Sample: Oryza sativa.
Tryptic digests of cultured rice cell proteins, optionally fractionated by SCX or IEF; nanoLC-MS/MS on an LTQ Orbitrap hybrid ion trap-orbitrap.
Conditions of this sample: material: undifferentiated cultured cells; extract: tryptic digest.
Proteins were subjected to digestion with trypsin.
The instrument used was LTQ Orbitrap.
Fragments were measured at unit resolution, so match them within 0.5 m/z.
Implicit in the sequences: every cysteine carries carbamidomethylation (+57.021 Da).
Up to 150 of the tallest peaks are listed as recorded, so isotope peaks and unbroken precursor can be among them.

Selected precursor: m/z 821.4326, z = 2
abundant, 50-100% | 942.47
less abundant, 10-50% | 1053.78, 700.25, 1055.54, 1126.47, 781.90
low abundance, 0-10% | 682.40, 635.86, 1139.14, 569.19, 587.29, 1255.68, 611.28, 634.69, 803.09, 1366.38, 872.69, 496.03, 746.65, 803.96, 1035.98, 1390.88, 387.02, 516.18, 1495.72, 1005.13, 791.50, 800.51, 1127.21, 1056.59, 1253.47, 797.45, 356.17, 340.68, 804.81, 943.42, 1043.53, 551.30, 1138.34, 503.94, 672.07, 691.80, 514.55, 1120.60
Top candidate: DASLEALPVDELIEK - high, 99%
PTMs: none
Chemical formula: C72H120N16O27
Calculated monoisotopic mass: 1640.8509 Da
Precursor error: -0.1 ppm
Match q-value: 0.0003
Observed mass: 1640.851 Da
Fragment matches: 387.02 = b4, 516.18 = b5, 569.19 = b6-H2O, 587.29 = b6, 682.40 = b7-H2O, 700.25 = b7, 797.45 = b8, 942.47 = y8, 943.42 = y8 13C, 1055.54 = y9, 1056.59 = y9 13C, 1126.47 = y10, 1253.47 = b12, 1255.68 = y11, 1495.72 = b14